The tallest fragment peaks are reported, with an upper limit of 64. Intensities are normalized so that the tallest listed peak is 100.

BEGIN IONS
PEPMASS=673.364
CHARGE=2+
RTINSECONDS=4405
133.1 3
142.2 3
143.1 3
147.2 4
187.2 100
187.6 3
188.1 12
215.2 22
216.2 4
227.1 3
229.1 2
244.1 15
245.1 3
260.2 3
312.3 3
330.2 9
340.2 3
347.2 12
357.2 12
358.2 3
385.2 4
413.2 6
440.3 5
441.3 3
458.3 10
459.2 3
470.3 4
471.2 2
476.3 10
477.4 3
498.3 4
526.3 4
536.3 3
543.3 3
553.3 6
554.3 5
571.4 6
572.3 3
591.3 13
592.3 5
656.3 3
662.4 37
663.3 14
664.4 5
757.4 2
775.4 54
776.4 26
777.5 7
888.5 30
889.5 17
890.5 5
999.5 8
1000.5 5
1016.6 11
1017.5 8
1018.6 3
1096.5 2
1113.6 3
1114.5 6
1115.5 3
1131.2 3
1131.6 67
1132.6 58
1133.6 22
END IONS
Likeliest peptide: TIDQLLADESLK - almost certain
Matched intensity: 79%
Backbone bonds with an ion: 10 of 11
Protein: Inactive protein-arginine deiminase type-6 (PADI6, Q6TGC4)
Organism: Homo sapiens
Residues the ladder does not order: T1-I2
Assignments:
- 147.2: y1
- 260.2: y2
- 347.2: y3
- 476.3: y4
- 591.3: y5
- 662.4: y6
- 775.4: y7
- 888.5: y8
- 1016.6: y9
- 1131.6: y10
- 215.2: b2
- 330.2: b3
- 458.3: b4
- 571.4: b5
- 999.5: b9
- 757.4: y7-H2O
- 1113.6: y10-H2O
- 1114.5: y10-NH3
- 312.3: b3-H2O
- 440.3: b4-H2O
- 553.3: b5-H2O
- 187.2: a2
- 543.3: a5
- 477.4: y4 13C
- 572.3: b5 13C
- 592.3: y5 13C
- 663.3: y6 13C
- 776.4: y7 13C
- 889.5: y8 13C
- 1000.5: b9 13C
- 1017.5: y9 13C
- 1115.5: y10-NH3 13C
- 1132.6: y10 13C

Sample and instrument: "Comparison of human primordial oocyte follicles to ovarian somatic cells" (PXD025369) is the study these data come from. Species sampled: Homo sapiens. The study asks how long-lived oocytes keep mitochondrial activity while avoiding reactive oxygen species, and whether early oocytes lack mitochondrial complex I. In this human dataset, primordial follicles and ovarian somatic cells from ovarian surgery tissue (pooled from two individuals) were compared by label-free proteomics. The sample: clinical group: ovarian surgery patients. Protease used: trypsin. Spectra were recorded on Orbitrap Eclipse using HCD fragmentation. Fragments were measured at unit resolution, so match them within 0.5 m/z.